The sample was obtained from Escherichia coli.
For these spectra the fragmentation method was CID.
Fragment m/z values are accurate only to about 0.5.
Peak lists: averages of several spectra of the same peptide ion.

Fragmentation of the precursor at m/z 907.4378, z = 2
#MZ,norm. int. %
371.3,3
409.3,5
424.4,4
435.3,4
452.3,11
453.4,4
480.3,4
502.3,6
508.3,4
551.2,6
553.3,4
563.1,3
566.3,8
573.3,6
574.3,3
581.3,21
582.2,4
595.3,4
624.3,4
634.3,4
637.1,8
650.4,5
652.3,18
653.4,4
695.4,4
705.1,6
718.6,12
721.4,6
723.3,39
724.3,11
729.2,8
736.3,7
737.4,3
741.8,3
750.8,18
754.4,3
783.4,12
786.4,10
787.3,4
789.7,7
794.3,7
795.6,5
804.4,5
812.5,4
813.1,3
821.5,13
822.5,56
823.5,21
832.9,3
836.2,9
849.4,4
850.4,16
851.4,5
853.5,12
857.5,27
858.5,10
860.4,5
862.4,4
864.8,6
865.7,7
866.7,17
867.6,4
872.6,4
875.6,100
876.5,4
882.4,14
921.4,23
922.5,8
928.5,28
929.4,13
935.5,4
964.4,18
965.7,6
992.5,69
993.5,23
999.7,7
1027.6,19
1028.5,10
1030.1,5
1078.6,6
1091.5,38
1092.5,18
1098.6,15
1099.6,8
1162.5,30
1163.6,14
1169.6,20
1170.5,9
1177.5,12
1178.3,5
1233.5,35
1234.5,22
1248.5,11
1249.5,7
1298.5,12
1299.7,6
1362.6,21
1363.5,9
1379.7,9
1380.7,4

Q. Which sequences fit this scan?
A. GDAAHEAAVAANVAMLM[Oxidation]R (confidence 0.85) or GDAAHEAAVAANVAM[Oxidation]LMR (confidence 0.10)
Same sequence; the site is what is uncertain.

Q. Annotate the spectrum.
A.
m/z 992.5: y9
m/z 822.5: b9
m/z 723.3: b8
m/z 1091.5: y10
m/z 1233.5: y12
m/z 1162.5: y11
m/z 993.5: y9 13C
m/z 921.4: y8
m/z 1234.5: y12 13C
m/z 581.3: b6
m/z 1362.6: y13 or b15-17
m/z 823.5: b9 13C
m/z 964.4: b11
m/z 652.3: b7
m/z 1092.5: y10 13C
m/z 850.4: y7
m/z 1163.6: y11 13C
m/z 821.5: y16^2
m/z 1177.5: b13
m/z 1248.5: b14
m/z 452.3: b5
m/z 724.3: b8 13C
m/z 1379.7: b15
m/z 922.5: y8 13C
m/z 566.3: y4
m/z 1249.5: b14 13C
m/z 794.3: a9
m/z 736.3: y6
m/z 1078.6: b12
m/z 804.4: b9-18
m/z 1178.3: b13 13C
m/z 851.4: y7 13C
m/z 553.3: a6
m/z 435.3: y3
m/z 453.4: b5 13C
m/z 653.4: b7 13C
m/z 634.3: b7-18
m/z 624.3: a7
m/z 582.2: b6 13C
m/z 1380.7: b15 13C
m/z 737.4: y6 13C
m/z 563.1: b6-18

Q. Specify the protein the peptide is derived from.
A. Bifunctional protein TrpGD (trpGD, P00904), residues 480 to 497.

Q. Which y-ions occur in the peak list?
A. y3, y4, y6, y7, y8, y9, y10, y11, y12 and y16.

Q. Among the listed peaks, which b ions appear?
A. b5, b6, b7, b8, b9, b11, b12, b13, b14 and b15.